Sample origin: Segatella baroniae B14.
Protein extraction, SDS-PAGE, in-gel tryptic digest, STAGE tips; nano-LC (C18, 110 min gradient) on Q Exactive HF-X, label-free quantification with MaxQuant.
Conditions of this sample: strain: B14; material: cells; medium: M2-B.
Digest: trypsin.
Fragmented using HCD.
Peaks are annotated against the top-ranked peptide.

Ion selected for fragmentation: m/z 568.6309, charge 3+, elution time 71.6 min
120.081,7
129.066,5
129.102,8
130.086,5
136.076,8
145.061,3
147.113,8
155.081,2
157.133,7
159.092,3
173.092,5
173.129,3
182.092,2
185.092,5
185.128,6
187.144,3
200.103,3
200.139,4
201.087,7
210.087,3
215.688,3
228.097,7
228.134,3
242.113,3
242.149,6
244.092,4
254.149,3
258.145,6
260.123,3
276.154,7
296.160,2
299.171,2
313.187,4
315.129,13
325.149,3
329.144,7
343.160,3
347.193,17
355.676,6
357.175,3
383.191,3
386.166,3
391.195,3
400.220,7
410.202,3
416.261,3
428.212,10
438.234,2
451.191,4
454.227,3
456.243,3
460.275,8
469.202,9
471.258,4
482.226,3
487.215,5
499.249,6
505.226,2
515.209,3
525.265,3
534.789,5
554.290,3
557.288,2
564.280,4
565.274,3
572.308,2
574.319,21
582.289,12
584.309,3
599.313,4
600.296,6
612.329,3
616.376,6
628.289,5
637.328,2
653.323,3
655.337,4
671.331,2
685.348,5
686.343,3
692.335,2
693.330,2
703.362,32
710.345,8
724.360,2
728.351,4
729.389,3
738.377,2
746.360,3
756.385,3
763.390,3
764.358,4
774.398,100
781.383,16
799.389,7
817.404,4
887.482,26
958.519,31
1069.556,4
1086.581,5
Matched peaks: [(147.11, "y1+ +K"), (276.15, "y2+ +E"), (347.19, "y3+ +A"), (460.28, "y4+ +I"), (574.32, "y5+ +N"), (703.36, "y6+ +E"), (774.40, "y7+ +A"), (887.48, "y8+ +I"), (958.52, "y9+ +A"), (1086.58, "y10+ +Q"), (145.06, "b2+ +GS"), (505.23, "b6+"), (746.36, "b8+ +LQ"), (817.40, "b9+ +A"), (129.10, "y1-H2O+"), (130.09, "y1-NH3+"), (258.15, "y2-H2O+"), (557.29, "y5-NH3+"), (685.35, "y6-H2O+"), (756.39, "y7-H2O+"), (1069.56, "y10-NH3+"), (534.79, "y10-H2O++"), (228.10, "b3-H2O+"), (329.14, "b4-H2O+"), (386.17, "b5-H2O+"), (487.22, "b6-H2O+"), (600.30, "b7-H2O+"), (728.35, "b8-H2O+"), (799.39, "b9-H2O+"), (157.13, "int AI-CO"), (173.09, "int AE-CO"), (185.13, "int AI"), (200.10, "int QA"), (200.14, "int NI-CO"), (201.09, "int AE"), (228.13, "int NI"), (242.11, "int TTG-H2O"), (242.15, "int LQ"), (244.09, "int EN"), (260.12, "int TTG"), (299.17, "int NIA"), (313.19, "int LQA"), (315.13, "int AEN"), (357.18, "int ENI"), (400.22, "int GTLQ"), (428.21, "int IAEN")]
Peptide call: GSTTGTLQAIAENIAEK, probability 99%
PTMs: none | Monoisotopic mass: 1702.8737 Da | Error: -1.7 ppm | Bonds covered: 12 of 16 | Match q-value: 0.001 | Organism: Segatella baroniae | Precursor neutral mass: 1702.871 Da | Specificity: one end was not made by the enzyme